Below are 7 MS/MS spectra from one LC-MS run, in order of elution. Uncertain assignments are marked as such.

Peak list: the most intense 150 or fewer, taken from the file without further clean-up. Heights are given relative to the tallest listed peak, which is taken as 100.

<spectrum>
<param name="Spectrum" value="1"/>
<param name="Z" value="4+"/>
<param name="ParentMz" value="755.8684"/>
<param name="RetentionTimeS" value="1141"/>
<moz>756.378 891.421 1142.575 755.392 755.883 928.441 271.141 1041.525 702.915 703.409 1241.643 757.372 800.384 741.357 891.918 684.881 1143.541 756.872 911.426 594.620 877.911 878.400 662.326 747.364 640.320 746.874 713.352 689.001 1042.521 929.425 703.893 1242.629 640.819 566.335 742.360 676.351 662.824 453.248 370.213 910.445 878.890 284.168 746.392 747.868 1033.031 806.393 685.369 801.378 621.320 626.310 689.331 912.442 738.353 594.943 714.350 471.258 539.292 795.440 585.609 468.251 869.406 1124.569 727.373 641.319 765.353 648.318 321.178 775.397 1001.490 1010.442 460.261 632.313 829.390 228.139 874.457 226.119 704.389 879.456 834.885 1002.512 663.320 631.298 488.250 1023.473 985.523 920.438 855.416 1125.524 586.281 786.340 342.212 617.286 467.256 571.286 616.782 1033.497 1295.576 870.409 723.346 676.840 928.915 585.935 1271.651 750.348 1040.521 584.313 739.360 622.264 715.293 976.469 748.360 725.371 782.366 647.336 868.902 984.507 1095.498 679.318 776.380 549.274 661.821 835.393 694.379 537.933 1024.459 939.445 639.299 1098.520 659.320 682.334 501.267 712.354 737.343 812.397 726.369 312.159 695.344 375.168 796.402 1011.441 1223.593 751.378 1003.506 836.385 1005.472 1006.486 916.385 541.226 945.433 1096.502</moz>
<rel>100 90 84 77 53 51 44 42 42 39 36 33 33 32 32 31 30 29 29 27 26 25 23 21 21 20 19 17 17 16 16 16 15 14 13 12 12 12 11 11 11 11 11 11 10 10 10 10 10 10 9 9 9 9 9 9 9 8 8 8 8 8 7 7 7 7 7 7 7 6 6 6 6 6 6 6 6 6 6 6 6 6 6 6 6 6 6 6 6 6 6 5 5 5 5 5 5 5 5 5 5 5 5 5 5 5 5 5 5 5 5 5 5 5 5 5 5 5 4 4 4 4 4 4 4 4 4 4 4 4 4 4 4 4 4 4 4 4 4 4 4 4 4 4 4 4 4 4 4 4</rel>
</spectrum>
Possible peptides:
#1 ILQEYQVQYTPQGDSDNGKEN(deam)QTVHK | more likely than not
#2 ILQEYQVQYTPQGDSDNGKENQ(deam)TVHK | less likely
The fragments leave the site open.
Source protein: Glutaminase kidney isoform, mitochondrial (GLS, O94925)
Labelled peaks for the leading candidate:
284.17,y2+
467.26,b4-NH3+
585.61,y16+++
647.34,b5+
679.32,y12++
727.37,y6+
765.35,y14++
775.40,b6+
829.39,y15++
868.90,y16-H2O++
869.41,y16-H2O++ M+1
874.46,b7+
877.91,y16++
928.44,y17++
984.51,y8+
1002.51,b8+
1041.53,y9+
1042.52,y9+ M+1

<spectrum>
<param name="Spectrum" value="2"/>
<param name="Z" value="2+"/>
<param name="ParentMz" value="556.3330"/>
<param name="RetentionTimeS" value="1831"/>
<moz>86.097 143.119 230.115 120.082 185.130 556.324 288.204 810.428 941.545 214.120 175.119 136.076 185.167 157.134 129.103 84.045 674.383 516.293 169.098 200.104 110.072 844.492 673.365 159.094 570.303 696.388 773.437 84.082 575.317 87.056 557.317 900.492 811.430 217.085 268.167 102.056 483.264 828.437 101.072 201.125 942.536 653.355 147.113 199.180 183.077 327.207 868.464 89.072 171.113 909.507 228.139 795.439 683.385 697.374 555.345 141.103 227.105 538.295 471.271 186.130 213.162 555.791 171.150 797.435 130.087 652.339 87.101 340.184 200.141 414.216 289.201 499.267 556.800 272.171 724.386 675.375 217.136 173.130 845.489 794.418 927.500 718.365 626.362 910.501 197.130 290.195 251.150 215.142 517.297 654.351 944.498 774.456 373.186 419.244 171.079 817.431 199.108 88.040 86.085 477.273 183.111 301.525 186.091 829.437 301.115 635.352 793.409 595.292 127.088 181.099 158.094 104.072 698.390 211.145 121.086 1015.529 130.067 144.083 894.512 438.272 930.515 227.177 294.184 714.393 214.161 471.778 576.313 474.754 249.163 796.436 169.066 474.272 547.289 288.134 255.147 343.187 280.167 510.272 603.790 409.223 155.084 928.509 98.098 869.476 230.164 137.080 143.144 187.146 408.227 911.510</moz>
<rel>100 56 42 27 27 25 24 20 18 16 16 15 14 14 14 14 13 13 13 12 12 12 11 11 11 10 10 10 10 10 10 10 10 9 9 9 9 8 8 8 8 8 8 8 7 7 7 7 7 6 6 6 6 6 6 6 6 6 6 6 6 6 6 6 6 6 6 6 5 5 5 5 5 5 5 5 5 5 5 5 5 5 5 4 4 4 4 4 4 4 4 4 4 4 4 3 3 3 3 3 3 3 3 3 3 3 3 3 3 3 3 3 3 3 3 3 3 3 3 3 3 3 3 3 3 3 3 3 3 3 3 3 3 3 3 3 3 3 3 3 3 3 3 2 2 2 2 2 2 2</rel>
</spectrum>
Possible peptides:
#1 (cam)-LPAVVTADLR | highly likely
Bond coverage: 7 of 9
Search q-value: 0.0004
Source protein: Electron transfer flavoprotein subunit beta (ETFB, P38117)
Labelled peaks:
86.10,L/I immonium
87.10,L/I immonium M+1
88.04,D immonium
143.12,a1+
158.09,y1-NH3+
171.11,b1+
175.12,y1+
268.17,b2+
288.20,y2+
438.27,b4+
471.27,y9++
474.27,y4+
575.32,y5+
674.38,y6+
844.49,y8+
845.49,y8+ M+1
941.55,y9+

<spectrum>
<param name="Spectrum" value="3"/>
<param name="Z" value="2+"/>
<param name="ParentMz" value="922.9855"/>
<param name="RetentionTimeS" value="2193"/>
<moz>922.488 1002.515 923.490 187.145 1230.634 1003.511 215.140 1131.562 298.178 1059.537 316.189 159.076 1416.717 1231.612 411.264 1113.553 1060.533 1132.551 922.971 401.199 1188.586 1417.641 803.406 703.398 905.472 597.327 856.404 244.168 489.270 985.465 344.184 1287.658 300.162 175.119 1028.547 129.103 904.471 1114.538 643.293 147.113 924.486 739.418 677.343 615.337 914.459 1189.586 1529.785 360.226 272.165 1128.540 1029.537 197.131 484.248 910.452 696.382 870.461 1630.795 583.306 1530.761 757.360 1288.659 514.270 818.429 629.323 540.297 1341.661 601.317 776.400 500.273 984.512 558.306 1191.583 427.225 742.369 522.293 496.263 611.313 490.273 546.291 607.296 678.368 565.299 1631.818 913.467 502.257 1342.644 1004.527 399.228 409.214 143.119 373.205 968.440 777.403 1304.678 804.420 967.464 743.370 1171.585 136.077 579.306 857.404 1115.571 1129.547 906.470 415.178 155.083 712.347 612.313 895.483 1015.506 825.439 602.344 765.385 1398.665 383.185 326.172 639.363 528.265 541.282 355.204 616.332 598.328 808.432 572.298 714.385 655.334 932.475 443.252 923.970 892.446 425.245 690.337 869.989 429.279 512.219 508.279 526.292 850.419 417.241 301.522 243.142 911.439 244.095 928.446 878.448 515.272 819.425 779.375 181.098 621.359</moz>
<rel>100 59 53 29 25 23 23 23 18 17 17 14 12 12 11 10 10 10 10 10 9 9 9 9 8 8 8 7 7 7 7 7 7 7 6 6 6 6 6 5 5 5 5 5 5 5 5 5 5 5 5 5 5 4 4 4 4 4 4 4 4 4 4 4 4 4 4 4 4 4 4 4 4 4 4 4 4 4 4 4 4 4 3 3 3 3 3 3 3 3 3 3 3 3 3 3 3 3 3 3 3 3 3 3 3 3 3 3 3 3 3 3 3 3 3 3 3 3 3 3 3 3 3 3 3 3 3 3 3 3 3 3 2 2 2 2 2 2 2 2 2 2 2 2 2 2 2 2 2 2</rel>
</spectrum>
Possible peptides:
#1 TITLE(cam)VEPSDTIENVK | more likely than not
Labelled peaks:
129.10,y1-H2O+
147.11,y1+
187.15,a2+
197.13,b2-H2O+
215.14,b2+
244.10,int EN
298.18,b3-H2O+
316.19,b3+
326.17,int VEP
344.18,int TIE
360.23,y3+
399.23,int LE(cam)V
411.26,b4-H2O+
429.28,b4+
489.27,y4+
490.27,y4+ M+1
500.27,int TLE(cam)V
597.33,b5-H2O+
598.33,b5-H2O+ M+1
602.34,y5+
607.30,y11-NH3++
615.34,b5+
643.29,int PSDTIE
703.40,y6+
765.39,y13++
818.43,y7+
825.44,b7-H2O+
905.47,y8+
906.47,y8+ M+1
914.46,precursor-NH3++
984.51,y9-H2O+
1002.52,y9+
1003.51,y9+ M+1
1113.55,y10-H2O+
1114.54,y10-NH3+
1131.56,y10+
1230.63,y11+
1398.67,y12-H2O+
1529.79,y13+

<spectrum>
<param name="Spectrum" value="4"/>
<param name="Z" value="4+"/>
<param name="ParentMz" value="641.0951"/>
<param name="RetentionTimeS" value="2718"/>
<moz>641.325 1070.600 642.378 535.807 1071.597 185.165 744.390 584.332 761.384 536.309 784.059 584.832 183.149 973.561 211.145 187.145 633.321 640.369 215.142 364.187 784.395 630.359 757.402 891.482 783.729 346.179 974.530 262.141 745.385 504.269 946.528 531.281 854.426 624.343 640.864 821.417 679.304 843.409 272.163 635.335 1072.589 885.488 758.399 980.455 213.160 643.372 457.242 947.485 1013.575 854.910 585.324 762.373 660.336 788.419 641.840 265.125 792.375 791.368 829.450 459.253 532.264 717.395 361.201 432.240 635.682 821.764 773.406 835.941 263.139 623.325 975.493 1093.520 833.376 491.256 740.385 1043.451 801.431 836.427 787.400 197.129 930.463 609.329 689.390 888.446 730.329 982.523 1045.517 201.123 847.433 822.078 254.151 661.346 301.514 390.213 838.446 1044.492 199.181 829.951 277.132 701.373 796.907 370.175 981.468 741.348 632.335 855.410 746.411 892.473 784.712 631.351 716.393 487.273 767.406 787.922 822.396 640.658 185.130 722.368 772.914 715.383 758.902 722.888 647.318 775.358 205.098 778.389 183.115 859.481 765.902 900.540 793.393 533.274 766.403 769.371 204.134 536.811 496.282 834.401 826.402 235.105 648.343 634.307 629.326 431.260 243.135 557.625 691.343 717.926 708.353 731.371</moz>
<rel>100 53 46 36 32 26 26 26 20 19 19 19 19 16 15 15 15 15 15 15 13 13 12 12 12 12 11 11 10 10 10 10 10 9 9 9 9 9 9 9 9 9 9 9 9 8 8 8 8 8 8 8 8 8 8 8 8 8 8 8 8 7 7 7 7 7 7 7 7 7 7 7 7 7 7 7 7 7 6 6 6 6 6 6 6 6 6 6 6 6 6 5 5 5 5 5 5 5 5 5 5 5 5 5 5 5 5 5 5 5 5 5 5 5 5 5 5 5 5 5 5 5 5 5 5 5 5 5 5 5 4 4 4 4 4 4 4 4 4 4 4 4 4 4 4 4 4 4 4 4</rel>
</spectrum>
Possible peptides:
#1 VLMEK(me)EFPGFLENQKDPLAVDK | about even
#2 VLME(me)KEFPGFLENQKDPLAVDK | less likely
#3 VLMEKE(me)FPGFLENQKDPLAVDK | less likely
The fragments leave the site open.
Source protein: Protein S100-A10 (S100A10, P60903)
Labelled peaks for the leading candidate:
185.17,a2+
213.16,b2+
262.14,y2+
361.20,y3+
364.19,b6-NH3++
432.24,y4+
457.24,y12+++
557.63,y15+++
716.39,a6+
740.39,y7-NH3+
744.39,b6+
757.40,y7+
758.40,y7+ M+1
767.41,b20+++
778.39,y14-H2O++
783.73,y20+++
784.06,y20+++ M+1
784.40,y20+++ M+2
787.40,y14++
821.42,y21+++
835.94,y15++
885.49,y8+
891.48,b7+
1013.58,y9+
1045.52,b9+

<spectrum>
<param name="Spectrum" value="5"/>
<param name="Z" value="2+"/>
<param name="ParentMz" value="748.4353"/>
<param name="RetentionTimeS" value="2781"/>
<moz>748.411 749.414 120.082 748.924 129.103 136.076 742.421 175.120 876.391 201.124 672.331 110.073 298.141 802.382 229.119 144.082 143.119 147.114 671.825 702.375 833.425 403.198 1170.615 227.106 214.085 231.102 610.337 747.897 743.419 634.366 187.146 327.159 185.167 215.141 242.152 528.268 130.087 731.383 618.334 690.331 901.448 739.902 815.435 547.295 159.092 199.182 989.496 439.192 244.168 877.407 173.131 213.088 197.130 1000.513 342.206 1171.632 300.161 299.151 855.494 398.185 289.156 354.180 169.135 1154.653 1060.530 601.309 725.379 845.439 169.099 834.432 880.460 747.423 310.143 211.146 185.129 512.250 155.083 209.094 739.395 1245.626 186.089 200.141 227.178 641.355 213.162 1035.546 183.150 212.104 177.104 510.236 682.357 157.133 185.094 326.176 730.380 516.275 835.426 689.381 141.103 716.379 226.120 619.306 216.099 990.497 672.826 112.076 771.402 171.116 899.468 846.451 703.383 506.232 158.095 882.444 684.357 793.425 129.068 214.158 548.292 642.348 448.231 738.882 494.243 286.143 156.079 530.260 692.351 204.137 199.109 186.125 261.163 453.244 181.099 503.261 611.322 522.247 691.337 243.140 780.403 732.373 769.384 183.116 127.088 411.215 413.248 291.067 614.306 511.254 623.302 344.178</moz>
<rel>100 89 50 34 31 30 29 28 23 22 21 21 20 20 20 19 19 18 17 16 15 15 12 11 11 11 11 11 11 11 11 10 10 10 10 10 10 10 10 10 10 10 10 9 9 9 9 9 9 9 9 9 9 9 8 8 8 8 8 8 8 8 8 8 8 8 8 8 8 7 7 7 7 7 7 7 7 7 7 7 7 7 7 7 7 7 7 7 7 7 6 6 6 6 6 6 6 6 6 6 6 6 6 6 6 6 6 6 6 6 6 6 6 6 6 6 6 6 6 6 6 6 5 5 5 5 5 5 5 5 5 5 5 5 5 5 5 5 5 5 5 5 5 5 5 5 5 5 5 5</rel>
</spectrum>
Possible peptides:
#1 DILADLIPK(me)EQAR | about even
#2 DILADLIPKE(me)QAR | less likely
The fragments leave the site open.
Source protein: Citrate synthase, mitochondrial (CS, O75390)
Labelled peaks for the leading candidate:
158.10,y1-NH3+
175.12,y1+
201.12,a2+
229.12,b2+
342.21,b3+
413.25,b4+
503.26,y4+
528.27,b5+
634.37,y11++
641.36,b6+
739.90,precursor-NH3++
742.42,y6+
743.42,y6+ M+1
855.49,y7+
1154.65,y10+

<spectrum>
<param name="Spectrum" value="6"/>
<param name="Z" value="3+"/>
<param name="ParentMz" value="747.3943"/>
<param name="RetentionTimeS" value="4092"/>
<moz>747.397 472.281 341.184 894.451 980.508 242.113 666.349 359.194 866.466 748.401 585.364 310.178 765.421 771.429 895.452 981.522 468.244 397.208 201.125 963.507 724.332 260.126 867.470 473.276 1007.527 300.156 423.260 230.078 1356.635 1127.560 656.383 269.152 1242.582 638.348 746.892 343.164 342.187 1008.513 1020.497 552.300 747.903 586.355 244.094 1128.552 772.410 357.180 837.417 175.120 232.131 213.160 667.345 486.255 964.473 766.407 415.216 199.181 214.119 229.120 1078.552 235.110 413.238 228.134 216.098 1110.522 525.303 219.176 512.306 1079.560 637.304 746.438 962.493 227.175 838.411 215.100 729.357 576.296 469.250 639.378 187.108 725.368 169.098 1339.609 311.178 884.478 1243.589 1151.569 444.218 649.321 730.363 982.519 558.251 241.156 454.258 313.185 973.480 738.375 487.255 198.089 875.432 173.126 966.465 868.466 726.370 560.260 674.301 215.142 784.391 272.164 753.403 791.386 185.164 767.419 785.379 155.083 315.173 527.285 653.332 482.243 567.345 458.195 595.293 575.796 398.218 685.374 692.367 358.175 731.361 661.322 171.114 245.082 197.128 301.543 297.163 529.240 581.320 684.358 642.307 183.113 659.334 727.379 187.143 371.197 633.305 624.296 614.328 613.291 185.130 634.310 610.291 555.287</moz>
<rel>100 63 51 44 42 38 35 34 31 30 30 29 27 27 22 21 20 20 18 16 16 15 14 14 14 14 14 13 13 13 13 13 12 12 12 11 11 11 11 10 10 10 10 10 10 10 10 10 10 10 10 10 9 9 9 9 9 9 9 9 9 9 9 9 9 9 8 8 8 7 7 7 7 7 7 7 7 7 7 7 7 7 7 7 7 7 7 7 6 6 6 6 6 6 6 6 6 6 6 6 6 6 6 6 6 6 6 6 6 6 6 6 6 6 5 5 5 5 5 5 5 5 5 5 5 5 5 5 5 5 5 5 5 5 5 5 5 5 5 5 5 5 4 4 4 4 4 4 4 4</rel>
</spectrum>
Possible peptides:
#1 (cam)-TTVLLADINDFNTVNEIYK | more likely than not
Labelled peaks:
183.11,int TV-H2O
185.13,int LA
185.16,int VL-CO
198.09,int NT-H2O
199.18,int LL-CO
201.13,int TV
213.16,int VL
214.12,int VN
216.10,int NT
227.18,int LL
228.13,int IN
229.12,int DI
230.08,int ND
232.13,a2+
242.11,b2-H2O+
244.09,int NE
260.13,b2+
300.16,int LAD
310.18,y2+
311.18,y2+ M+1
341.18,b3-H2O+
342.19,b3-H2O+ M+1
343.16,int DIN
357.18,int NEI
359.19,b3+
413.24,int LLAD
423.26,y3+
472.28,b4+
482.24,y8-NH3++
552.30,y4+
555.29,y9-H2O++
585.36,b5+
613.29,y10-NH3++
649.32,y5-NH3+
666.35,y5+
765.42,y6+
771.43,b7+
866.47,y7+
867.47,y7+ M+1
868.47,y7+ M+2
962.49,y8-H2O+
980.51,y8+
1339.61,y11-NH3+
1356.64,y11+

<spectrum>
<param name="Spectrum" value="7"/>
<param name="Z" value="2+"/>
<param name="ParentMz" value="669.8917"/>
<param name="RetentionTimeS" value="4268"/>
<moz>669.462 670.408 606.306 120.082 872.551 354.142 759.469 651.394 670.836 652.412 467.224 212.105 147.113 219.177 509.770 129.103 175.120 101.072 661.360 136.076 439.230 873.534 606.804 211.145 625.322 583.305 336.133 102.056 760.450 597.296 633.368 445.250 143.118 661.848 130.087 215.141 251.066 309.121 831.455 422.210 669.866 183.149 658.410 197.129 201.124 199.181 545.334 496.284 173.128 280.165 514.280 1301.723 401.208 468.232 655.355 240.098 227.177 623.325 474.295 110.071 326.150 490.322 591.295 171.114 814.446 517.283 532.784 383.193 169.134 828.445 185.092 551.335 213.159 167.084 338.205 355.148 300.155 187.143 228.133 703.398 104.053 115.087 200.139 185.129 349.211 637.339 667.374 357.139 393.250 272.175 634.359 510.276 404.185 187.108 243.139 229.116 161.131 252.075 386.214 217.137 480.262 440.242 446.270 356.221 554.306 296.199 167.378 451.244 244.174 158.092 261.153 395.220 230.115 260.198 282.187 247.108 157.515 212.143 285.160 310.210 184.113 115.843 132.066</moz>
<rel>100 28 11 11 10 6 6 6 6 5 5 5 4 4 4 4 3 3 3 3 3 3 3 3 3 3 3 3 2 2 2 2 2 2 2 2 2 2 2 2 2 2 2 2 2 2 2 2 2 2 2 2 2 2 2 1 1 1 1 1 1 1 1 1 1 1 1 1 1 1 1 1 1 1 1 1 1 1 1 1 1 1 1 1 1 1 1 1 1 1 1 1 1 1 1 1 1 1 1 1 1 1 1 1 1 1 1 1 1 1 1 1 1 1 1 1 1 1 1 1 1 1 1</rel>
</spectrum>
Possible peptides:
#1 (fo)-GGPNIITLADIVK | highly likely
Bond coverage: 8 of 12
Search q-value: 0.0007
Labelled peaks:
129.10,y1-H2O+
130.09,y1-NH3+
147.11,y1+
212.11,a3+
240.10,b3+
300.16,int LAD
336.13,b4-H2O+
354.14,b4+
355.15,b4+ M+1
439.23,a5+
467.22,b5+
474.30,y4+
545.33,y5+
658.41,y6+
661.36,precursor-NH3++
759.47,y7+
872.55,y8+

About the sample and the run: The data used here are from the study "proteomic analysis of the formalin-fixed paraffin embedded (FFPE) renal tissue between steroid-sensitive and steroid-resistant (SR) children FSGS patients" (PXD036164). Material from Homo sapiens was analysed. The sample: material: kidney biopsy, formalin-fixed paraffin-embedded; clinical group: focal segmental glomerulosclerosis (children). Proteolysis was carried out with trypsin. Note that the data were acquired on Q Exactive HF with HCD fragmentation.